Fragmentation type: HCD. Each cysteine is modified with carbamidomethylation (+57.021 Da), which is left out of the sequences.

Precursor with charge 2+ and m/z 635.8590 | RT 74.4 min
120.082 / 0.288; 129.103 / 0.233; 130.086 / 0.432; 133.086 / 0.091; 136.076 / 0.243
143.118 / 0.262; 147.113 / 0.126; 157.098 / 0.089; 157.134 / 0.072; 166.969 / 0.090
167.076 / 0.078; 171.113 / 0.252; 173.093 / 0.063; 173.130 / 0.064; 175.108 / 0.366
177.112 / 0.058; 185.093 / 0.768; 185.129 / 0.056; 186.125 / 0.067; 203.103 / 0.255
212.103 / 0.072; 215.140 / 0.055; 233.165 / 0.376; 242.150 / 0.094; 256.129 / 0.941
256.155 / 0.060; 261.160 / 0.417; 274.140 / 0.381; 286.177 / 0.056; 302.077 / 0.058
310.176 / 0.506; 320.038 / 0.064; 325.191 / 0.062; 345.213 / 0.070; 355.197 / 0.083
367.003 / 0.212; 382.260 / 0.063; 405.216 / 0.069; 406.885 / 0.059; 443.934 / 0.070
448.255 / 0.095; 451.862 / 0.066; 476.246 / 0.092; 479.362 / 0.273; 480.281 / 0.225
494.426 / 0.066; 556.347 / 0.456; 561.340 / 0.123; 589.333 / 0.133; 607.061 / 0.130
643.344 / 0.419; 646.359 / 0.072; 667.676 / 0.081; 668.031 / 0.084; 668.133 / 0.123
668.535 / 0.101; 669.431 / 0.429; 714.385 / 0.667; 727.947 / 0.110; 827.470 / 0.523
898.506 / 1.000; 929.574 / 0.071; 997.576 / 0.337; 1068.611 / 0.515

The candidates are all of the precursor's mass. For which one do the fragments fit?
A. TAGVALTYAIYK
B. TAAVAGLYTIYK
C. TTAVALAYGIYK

C - TTAVALAYGIYK.

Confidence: 99%
Labelled peaks:
m/z 147.113: y1
m/z 310.176: y2
m/z 480.281: y4
m/z 643.344: y5
m/z 714.385: y6
m/z 827.470: y7
m/z 898.506: y8
m/z 997.576: y9
m/z 1068.611: y10
m/z 203.103: b2
m/z 274.140: b3
m/z 129.103: y1-18
m/z 130.086: y1-17
m/z 185.093: b2-18
m/z 256.129: b3-18
m/z 355.197: b4-18
m/z 175.108: a2
m/z 143.118: internal AV-28
m/z 157.134: internal AL-28
m/z 171.113: internal AV
m/z 173.093: internal TA
m/z 185.129: internal AL
m/z 242.150: internal AVA
m/z 405.216: internal LAYG
m/z 136.076: immonium Y